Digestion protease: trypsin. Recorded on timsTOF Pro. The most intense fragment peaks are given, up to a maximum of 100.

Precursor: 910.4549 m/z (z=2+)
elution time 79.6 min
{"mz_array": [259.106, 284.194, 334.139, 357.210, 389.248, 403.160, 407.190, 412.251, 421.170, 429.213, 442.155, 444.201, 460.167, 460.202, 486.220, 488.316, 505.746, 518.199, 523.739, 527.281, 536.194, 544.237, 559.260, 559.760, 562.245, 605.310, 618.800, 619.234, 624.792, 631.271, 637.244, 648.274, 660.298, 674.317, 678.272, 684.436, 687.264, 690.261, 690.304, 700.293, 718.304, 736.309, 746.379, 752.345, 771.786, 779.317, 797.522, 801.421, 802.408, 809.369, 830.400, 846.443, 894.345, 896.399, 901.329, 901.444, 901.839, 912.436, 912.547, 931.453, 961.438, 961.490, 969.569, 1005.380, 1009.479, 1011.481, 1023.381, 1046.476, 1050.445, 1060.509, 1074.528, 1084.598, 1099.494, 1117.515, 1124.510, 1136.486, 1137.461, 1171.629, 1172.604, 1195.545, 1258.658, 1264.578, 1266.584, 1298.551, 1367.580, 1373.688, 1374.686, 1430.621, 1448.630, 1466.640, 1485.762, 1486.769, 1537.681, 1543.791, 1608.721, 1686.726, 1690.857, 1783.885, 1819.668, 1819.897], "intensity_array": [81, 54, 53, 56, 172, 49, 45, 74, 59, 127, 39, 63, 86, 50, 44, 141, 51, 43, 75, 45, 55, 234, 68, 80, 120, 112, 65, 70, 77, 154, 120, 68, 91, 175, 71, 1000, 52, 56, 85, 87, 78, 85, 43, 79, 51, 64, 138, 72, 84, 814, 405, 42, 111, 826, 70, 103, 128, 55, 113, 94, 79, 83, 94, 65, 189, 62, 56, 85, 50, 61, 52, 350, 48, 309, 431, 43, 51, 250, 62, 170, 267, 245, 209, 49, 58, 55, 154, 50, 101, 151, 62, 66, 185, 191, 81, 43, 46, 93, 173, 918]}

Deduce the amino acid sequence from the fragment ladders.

Taking the precursor at m/z 910.4549 with its charge of 2+, we get a neutral mass of 1818.895 Da.

y ladder, read from the C-terminal end, beginning with water plus a proton (19.018):
y? 389.248: +370.230 = a stretch of undetermined residues
y? 488.316: +99.068 = V
y? 684.436: +196.120 = maybe P + V; order not shown
y? 797.522: +113.086 = L/I
y? 912.547: +115.025 = D
y? 969.569: +57.022 = G
y? 1084.598: +115.029 = D
y? 1171.629: +87.031 = S
y? 1258.658: +87.029 = S
y? 1373.688: +115.030 = D
y? 1486.769: +113.081 = L/I
y? 1543.791: +57.022 = G
y? 1690.857: +147.066 = F
Final y -> MH+: 129.05 = E

b ions, from the N-terminus, starting at a proton (1.007):
b? 334.139: +333.132 = maybe F + W, or M(+15.99) + W; order not shown
b? 562.245: +228.106 = maybe D + L/I, or E + V, or M + P; order not shown
b? 736.309: +174.064 = a gap consistent with S + S
b? 1023.381: +287.072 = a stretch of undetermined residues

Combined: EFGLDSSDGDL[196.120 Da]V[370.230 Da]. These steps give only the mass of each gap. Any L could be I.

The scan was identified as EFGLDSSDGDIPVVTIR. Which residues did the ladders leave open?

PV accounts for the 196.120 gap (calc. 196.121).
TIR accounts for the 370.230 gap (calc. 370.233).
The peptide's calculated mass is 1818.900 Da.

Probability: 99%
Identified fragments:
b2-H2O 259.11
b3 334.14
y3 389.25
b4-H2O 429.21
y4 488.32
b5-H2O 544.24
b5 562.25
b6-H2O 631.27
y6 684.44
b7-H2O 718.30
b7 736.31
y7 797.52
parent-H2O^2 901.44
y8 912.55
y9 969.57
b10-H2O 1005.38
b10 1023.38
y10 1084.60
y11 1171.63
y12 1258.66
y13 1373.69
y14 1486.77
y15 1543.79
y16 1690.86
parent 1819.90
Looks chimeric with: GILQDM[Oxidation]GVTDAFSDAADLSGM[Oxidation]TEEVK (3+), giving b3 284.19, b4 412.25, b5 527.28, y5 605.31, b6 674.32, y6 752.35, y7 809.37, b8 830.40, y8 896.40, b9 931.45, y9 1009.48, b10 1046.48, b11 1117.52, y10 1124.51, y11 1195.55, b12 1264.58, y12 1266.58, b14 1466.64, b15 1537.68, b16 1608.72